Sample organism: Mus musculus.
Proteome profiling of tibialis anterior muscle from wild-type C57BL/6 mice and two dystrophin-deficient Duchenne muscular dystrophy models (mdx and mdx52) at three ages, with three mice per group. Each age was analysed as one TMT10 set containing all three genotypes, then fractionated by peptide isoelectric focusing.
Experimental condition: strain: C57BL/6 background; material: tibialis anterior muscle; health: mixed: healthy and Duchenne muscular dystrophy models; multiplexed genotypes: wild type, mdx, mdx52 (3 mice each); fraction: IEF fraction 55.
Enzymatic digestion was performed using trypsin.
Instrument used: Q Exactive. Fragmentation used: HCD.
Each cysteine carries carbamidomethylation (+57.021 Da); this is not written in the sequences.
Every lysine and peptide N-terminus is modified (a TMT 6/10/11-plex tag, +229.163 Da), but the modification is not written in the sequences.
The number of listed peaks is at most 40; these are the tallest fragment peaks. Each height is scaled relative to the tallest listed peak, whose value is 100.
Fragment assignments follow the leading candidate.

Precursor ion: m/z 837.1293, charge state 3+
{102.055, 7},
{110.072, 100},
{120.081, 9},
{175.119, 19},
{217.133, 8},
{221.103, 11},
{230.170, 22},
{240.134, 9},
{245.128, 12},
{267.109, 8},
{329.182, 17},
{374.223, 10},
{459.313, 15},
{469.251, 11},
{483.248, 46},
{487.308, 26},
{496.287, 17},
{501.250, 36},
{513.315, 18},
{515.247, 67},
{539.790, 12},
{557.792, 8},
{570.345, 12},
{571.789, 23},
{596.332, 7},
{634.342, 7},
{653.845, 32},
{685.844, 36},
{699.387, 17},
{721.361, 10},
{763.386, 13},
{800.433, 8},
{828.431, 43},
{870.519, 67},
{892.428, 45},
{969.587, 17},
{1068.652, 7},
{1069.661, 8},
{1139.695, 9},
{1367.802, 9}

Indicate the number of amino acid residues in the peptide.
The peptide has 20 residues.

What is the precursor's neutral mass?
The m/z less the proton mass (1.00728), all multiplied by 3, is 2508.366 Da.

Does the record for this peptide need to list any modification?
Yes, it bears oxidation on M4.

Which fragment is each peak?
- imm H, 110.072
- b7++, 515.247
- y7, 870.519
- b6, 892.428
- b6-CH4SO, 828.431
- b10++, 685.844
- b3, 487.308
- b8++, 571.789
- tag ion, 230.170
- y1, 175.119
- y4, 513.315
- y4-NH3, 496.287
- y8, 969.587
- b5-CH4SO, 699.387
- a3, 459.313
- b5, 763.386
- internal PF, 245.128
- y10++, 570.345
- b11++, 721.361
- b2, 374.223
- y10, 1139.695
- imm F, 120.081
- y12, 1367.802
- internal EH, 267.109
- internal PF-CO, 217.133
- y9 isotope, 1069.661
- b4, 634.342
- imm E, 102.055
- y9, 1068.652

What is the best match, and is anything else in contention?
  SGIM[+15.9949]EEHLLDAVVPFLPLQR (0.99)